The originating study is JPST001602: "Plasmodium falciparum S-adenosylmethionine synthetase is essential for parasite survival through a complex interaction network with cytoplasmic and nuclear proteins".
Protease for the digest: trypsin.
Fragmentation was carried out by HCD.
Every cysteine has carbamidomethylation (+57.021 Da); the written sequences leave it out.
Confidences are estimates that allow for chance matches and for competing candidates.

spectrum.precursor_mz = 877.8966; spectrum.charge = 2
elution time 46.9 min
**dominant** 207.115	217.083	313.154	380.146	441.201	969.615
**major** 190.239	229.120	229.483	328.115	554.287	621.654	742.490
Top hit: SEYYGTPDDLITSFF - 0.60; another sequence or form - 0.40
Neutral mass: 1753.779 Da
Peak assignments: 217.083 is b2, 313.154 is y2, 328.115 is internal-PDD, 380.146 is b3, 441.201 is internal-PDDL